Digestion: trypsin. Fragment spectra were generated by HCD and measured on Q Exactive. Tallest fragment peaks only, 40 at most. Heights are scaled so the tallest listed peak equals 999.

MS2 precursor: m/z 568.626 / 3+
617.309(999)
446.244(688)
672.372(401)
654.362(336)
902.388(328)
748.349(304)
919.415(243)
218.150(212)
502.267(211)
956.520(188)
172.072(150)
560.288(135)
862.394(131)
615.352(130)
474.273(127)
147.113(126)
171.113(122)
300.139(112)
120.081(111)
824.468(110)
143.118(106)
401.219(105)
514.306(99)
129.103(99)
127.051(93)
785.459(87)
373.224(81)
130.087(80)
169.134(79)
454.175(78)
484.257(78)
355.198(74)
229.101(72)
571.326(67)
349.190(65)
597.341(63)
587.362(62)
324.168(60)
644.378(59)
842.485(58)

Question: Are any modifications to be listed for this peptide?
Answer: Nope.

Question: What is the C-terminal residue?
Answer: Lysine, written K.

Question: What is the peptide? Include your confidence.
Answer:
1. TPVGFIGLGNMGNPMAK (prob. 0.98)

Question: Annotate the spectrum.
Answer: 617.309 -> y6 | 446.244 -> y4 | 672.372 -> b7 | 654.362 -> b7-H2O | 902.388 -> y9-NH3 | 748.349 -> y7 | 919.415 -> y9 | 218.150 -> y2 | 502.267 -> b5 | 956.520 -> b10 | 172.072 -> internal-GN | 560.288 -> y5 | 862.394 -> y8 | 615.352 -> b6 | 474.273 -> a5 | 147.113 -> y1 | 171.113 -> a2 | 300.139 -> internal-PMA | 120.081 -> F immonium | 824.468 -> b9-H2O | 401.219 -> internal-PVGF | 514.306 -> internal-PVGFI | 129.103 -> y1-H2O | 785.459 -> b8 | 130.087 -> y1-NH3 | 484.257 -> b5-H2O | 355.198 -> b4 | 229.101 -> internal-PM | 571.326 -> internal-PVGFIG | 349.190 -> y3 | 597.341 -> b6-H2O | 644.378 -> a7 | 842.485 -> b9

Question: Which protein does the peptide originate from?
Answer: 3-hydroxyisobutyrate dehydrogenase, mitochondrial (Hibadh, Q99L13), residues 39 to 55.

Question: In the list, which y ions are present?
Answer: y1, y2, y3, y4, y5, y6, y7, y8 and y9.